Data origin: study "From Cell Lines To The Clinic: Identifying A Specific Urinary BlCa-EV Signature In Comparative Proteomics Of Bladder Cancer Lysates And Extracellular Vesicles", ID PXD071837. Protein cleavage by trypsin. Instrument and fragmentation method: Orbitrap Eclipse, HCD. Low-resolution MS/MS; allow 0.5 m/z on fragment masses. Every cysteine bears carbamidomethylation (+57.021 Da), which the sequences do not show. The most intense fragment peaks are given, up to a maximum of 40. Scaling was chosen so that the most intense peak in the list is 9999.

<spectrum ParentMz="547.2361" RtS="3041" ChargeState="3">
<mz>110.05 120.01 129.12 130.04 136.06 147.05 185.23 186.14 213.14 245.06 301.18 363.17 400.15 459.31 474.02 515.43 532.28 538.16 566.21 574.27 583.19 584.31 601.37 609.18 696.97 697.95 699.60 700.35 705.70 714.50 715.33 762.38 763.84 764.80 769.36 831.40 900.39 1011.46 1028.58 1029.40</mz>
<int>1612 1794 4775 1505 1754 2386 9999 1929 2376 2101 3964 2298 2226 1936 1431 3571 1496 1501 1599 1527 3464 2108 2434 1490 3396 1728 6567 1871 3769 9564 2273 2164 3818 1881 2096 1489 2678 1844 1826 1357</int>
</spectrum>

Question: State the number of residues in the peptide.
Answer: Residue count: 13.

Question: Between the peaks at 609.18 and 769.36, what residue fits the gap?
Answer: Measured gap 160.18 versus residue mass 160.03: a match to cysteine (C) with carbamidomethylation.

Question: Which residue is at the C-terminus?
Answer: Residue: lysine (K).

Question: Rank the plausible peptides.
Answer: LVFDHQMCMDSEK
Posterior probability: 99%

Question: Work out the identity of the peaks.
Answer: 185.23 a2; 714.50 y11++; 129.12 y1-H2O; 763.84 y12++; 583.19 y9++; 900.39 y7; 147.05 y1; 213.14 b2; 363.17 y3; 769.36 y6; 1028.58 y8; 120.01 imm(F); 110.05 imm(H); 574.27 y9-H2O++; 609.18 y5; 1029.40 y8 M+1

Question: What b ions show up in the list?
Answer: b2.